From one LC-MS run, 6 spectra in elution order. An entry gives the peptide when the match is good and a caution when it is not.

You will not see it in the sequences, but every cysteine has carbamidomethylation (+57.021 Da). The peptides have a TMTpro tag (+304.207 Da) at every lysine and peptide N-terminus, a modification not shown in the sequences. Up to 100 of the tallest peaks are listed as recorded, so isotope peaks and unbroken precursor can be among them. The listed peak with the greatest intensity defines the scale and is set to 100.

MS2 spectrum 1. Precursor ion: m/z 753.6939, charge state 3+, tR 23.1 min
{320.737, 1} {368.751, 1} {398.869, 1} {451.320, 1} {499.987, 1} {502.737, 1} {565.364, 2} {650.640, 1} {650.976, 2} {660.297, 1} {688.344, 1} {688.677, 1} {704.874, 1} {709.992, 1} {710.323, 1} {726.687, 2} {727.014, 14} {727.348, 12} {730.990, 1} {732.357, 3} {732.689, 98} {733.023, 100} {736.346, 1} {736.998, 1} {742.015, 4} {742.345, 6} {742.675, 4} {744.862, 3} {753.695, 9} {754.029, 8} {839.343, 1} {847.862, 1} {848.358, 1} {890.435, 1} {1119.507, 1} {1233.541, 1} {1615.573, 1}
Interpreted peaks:
| m/z | ion |
|---|---|
| 451.320 | y1 +K |
| 565.364 | y2 +N |
| 742.345 | y10^2+ |
| 890.435 | b5 |
| 847.862 | y12-NH3^2+ |
| 732.357 | p-CH4SO^3+ |
| 753.695 | p^3+ |
| 754.029 | p^3+ isotope |
| 848.358 | y12-NH3^2+ isotope |
Call: ENNNNNNNSNNM(+15.99)NK, 0.90
Modified residues: oxidation on M12
Calculated monoisotopic mass: 2258.0591 Da
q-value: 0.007

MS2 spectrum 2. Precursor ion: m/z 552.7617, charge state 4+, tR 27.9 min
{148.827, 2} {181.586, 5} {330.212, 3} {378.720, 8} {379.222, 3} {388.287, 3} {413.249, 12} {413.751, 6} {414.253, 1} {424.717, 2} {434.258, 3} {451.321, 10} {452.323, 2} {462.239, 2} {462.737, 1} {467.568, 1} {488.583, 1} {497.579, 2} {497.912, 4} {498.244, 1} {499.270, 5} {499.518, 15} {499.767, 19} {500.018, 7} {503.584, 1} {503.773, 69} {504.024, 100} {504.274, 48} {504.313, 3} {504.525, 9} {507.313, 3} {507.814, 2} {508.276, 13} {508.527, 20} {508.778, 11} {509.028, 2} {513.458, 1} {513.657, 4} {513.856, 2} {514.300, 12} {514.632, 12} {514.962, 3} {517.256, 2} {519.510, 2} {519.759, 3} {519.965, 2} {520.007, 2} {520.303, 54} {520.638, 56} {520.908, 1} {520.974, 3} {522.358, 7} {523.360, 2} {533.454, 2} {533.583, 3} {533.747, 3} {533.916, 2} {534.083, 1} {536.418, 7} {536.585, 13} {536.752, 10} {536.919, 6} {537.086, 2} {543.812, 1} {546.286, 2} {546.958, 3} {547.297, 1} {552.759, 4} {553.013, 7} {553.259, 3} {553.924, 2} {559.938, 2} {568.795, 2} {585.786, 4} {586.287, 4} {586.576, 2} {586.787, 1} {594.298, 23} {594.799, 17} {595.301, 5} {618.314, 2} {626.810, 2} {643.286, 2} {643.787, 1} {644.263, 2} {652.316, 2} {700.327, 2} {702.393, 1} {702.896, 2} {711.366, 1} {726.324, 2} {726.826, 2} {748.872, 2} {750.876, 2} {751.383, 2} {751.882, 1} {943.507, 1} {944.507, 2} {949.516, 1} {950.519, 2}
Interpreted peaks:
| m/z | ion |
|---|---|
| 451.321 | y1 +K |
| 522.358 | y2 +A |
| 330.212 | y3^2+ +H |
| 462.239 | y5^2+ +PS(+79.97) |
| 434.258 | b1 +E |
| 711.366 | b3 +YN |
| 424.717 | b4^2+ +H |
| 643.286 | b7^2+ +NRS(+79.97) |
| 586.576 | b11^3+ |
| 413.249 | y5-H3PO4^2+ |
| 594.298 | b7-H3PO4^2+ |
| 726.324 | b9-H3PO4^2+ |
| 552.759 | p^4+ |
| 413.751 | y5-H3PO4^2+ isotope |
| 414.253 | y5-H3PO4^2+ 2nd isotope |
| 452.323 | y1 isotope |
| 462.737 | y5^2+ isotope |
| 523.360 | y2 isotope |
| 553.013 | p^4+ isotope |
| 553.259 | p^4+ 2nd isotope |
| 594.799 | b7-H3PO4^2+ isotope |
| 595.301 | b7-H3PO4^2+ 2nd isotope |
| 643.787 | b7^2+ isotope |
| 726.826 | b9-H3PO4^2+ isotope |
Call: EYNHNRS(+79.97)PS(+79.97)HAK, 0.90
Modified residues: phosphorylation on S7 and phosphorylation on S9
Calculated monoisotopic mass: 2207.0171 Da
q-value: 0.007

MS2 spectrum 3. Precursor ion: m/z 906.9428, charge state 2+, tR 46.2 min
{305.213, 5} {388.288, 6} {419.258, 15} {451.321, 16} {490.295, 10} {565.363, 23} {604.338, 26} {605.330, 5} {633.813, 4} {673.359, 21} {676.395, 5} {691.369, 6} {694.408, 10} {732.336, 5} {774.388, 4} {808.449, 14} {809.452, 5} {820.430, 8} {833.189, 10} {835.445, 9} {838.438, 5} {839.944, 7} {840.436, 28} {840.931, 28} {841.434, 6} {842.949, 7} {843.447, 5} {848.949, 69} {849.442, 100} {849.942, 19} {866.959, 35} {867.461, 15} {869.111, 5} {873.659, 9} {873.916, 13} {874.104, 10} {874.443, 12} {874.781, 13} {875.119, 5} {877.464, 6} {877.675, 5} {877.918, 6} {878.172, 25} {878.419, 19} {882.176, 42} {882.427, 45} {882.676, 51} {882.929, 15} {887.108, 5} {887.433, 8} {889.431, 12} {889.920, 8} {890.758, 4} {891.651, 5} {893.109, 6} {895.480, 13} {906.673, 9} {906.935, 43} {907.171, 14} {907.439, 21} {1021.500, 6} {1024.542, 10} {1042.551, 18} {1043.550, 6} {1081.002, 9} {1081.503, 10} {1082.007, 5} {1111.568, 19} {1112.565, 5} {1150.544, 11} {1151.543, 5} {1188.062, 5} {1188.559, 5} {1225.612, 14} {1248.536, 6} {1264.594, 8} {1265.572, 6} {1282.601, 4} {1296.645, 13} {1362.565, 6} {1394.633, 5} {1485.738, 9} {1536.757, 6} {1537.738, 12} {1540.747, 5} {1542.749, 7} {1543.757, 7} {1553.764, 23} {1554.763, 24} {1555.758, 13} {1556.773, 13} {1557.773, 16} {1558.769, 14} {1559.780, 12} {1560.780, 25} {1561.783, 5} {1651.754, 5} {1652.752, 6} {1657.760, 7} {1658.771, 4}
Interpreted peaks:
| m/z | ion |
|---|---|
| 451.321 | y1 +K |
| 565.363 | y2 +N |
| 694.408 | y3 +E |
| 808.449 | y4 +N |
| 895.480 | y5 +S |
| 1042.551 | y6 +F |
| 1394.633 | y9 +ANS(+79.97) |
| 419.258 | b1 +N |
| 490.295 | b2 +A |
| 604.338 | b3 +N |
| 1362.565 | b9 |
| 676.395 | y3-H2O |
| 877.464 | y5-H2O |
| 1024.542 | y6-H2O |
| 1111.568 | y7-H3PO4 |
| 1225.612 | y8-H3PO4 |
| 1296.645 | y9-H3PO4 |
| 673.359 | b4-H3PO4 |
| 820.430 | b5-H3PO4 |
| 1021.500 | b7-H3PO4 |
| 1150.544 | b8-H3PO4 |
| 1264.594 | b9-H3PO4 |
| 305.213 | cleaved tag |
| 809.452 | y4 isotope |
| 1043.550 | y6 isotope |
| 1112.565 | y7-H3PO4 isotope |
| 1151.543 | b8-H3PO4 isotope |
Call: NANS(+79.97)FSNENK, 0.50; or NANSFS(+79.97)NENK, 0.45

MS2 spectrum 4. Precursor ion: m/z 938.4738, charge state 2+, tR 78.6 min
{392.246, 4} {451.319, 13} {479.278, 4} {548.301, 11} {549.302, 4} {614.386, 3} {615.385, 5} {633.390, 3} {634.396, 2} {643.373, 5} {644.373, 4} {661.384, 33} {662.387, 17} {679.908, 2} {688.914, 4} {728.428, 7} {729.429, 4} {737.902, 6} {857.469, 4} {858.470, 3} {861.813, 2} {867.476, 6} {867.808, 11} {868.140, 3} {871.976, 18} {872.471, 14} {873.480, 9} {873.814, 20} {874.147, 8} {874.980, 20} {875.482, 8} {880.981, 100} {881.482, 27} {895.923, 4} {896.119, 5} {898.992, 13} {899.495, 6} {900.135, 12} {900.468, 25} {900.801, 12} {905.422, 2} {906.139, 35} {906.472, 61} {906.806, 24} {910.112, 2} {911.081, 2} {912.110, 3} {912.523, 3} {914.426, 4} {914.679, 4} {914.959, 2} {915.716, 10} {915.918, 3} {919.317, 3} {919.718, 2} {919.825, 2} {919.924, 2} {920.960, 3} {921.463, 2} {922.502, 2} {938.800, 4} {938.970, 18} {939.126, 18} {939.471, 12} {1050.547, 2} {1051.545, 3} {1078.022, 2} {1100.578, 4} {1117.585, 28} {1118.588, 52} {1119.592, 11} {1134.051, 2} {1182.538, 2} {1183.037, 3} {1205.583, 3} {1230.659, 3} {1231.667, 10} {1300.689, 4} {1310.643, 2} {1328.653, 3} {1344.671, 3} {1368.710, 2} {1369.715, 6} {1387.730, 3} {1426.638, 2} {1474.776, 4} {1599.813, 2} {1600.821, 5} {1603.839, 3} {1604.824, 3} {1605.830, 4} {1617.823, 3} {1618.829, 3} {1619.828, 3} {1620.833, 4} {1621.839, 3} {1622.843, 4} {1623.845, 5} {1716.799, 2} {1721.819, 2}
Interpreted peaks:
| m/z | ion |
|---|---|
| 451.319 | y1 +K |
| 614.386 | y2 +Y |
| 728.428 | y3 +N |
| 857.469 | y4 +E |
| 1117.585 | y6 +PY |
| 1230.659 | y7 +I |
| 392.246 | b1 +S |
| 479.278 | b2 +S |
| 548.301 | b3-H3PO4 |
| 661.384 | b4-H3PO4 |
| 1050.547 | b7-H3PO4 |
| 549.302 | b3-H3PO4 isotope |
| 662.387 | b4-H3PO4 isotope |
| 729.429 | y3 isotope |
| 858.470 | y4 isotope |
| 1051.545 | b7-H3PO4 isotope |
Call: SSS(+79.97)IPYENYK, 0.98
Modified residues: phosphorylation on S3
Calculated monoisotopic mass: 1874.9312 Da
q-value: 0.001

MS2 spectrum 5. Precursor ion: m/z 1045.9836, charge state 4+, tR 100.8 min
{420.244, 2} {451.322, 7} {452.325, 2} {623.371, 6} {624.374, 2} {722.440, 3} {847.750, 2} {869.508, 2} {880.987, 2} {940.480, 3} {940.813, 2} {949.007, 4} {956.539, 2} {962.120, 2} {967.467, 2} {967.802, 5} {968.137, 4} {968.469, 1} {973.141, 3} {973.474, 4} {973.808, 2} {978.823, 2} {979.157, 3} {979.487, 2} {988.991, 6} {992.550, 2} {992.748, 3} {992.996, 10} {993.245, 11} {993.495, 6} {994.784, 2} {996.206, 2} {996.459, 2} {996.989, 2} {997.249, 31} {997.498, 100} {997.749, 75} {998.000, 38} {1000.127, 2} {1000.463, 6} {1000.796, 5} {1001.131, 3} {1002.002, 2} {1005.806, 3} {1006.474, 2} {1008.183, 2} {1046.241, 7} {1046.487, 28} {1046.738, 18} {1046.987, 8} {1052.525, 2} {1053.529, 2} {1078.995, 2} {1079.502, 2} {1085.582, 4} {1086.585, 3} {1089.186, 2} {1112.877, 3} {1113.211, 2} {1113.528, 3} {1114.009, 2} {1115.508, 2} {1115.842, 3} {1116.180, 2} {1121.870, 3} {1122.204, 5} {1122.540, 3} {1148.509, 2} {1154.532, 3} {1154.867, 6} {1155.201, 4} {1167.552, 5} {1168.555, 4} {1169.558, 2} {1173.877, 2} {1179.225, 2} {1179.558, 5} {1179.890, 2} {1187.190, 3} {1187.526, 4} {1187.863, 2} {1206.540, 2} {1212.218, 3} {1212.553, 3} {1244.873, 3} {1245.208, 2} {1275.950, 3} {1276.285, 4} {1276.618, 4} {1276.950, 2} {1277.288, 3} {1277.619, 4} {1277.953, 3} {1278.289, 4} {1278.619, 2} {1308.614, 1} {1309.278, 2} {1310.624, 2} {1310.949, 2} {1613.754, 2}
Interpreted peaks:
| m/z | ion |
|---|---|
| 451.322 | y1 +K |
| 623.371 | y3 +GD |
| 722.440 | y4 +V |
| 869.508 | y5 +F |
| 956.539 | y6 +S |
| 1085.582 | y7 +E |
| 880.987 | y10^2+ +KQD |
| 420.244 | b1 +D |
| 1052.525 | b6 |
| 1167.552 | b7 +D |
| 452.325 | y1 isotope |
| 624.374 | y3 isotope |
| 1053.529 | b6 isotope |
| 1086.585 | y7 isotope |
| 1168.555 | b7 isotope |
| 1169.558 | b7 2nd isotope |
Call: DQIFEDDNYVS(+79.97)EREES(+79.97)KQDESFVGDK, 0.80; or DQIFEDDNY(+79.97)VSEREES(+79.97)KQDESFVGDK, 0.05

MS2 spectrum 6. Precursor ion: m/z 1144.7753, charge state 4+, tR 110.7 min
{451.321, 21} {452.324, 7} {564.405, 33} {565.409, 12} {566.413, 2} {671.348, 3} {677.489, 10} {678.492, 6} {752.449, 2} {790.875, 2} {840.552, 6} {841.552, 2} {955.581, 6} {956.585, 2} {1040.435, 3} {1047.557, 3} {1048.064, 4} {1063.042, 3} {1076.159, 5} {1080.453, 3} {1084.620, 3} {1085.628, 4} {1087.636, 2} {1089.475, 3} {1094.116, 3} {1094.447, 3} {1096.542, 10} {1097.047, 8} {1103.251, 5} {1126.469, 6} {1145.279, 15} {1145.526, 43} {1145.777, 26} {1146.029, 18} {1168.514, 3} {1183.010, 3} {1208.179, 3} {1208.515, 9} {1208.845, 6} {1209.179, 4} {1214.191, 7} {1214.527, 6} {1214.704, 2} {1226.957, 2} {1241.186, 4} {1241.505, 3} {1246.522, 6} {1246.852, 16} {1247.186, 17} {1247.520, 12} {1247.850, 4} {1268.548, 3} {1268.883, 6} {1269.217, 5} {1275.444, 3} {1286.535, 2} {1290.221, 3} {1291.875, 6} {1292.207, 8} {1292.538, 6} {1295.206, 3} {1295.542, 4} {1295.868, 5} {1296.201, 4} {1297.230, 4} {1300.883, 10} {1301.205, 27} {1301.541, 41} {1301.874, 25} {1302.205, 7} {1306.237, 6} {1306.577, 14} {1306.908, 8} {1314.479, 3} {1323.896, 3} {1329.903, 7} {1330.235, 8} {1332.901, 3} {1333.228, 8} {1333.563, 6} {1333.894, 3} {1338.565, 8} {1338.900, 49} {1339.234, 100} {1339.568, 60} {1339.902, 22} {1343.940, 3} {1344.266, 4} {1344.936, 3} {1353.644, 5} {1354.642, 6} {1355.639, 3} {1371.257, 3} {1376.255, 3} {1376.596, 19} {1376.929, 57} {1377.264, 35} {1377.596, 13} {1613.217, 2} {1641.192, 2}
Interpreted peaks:
| m/z | ion |
|---|---|
| 451.321 | y1 +K |
| 564.405 | y2 +I |
| 677.489 | y3 +I |
| 840.552 | y4 +Y |
| 955.581 | y5 +D |
| 1084.620 | y6 +E |
| 671.348 | b3 +NDH |
| 1353.644 | b8 |
| 452.324 | y1 isotope |
| 565.409 | y2 isotope |
| 566.413 | y2 2nd isotope |
| 678.492 | y3 isotope |
| 841.552 | y4 isotope |
| 956.585 | y5 isotope |
| 1354.642 | b8 isotope |
| 1355.639 | b8 2nd isotope |
Call: NDHIYEYNPEM(+15.99)NS(+79.97)QNINEHNEEYTLEDYIIK, 0.70; or NDHIYEYNPEM(+15.99)NSQNINEHNEEYT(+79.97)LEDYIIK, 0.10; or NDHIYEYNPEM(+15.99)NSQNINEHNEEY(+79.97)TLEDYIIK, 0.05

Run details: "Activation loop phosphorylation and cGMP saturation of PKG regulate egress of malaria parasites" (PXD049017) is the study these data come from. Taxon: Plasmodium falciparum 3D7. Recorded for this sample: strain: 3D7; material: schizonts; treatment: compound 2 for 2 h then washout for 15 min; extract: phosphopeptides (SMOAC TiO2 and Fe-NTA), high pH reversed-phase fraction; tmt mix: PKG-GFP control, pkg T695A and pkg T695E lines (rapamycin treated), 3 biological x 2 technical replicates; fraction: 4. For digestion, trypsin was used. Fragment spectra were generated by CID and measured on Orbitrap Eclipse.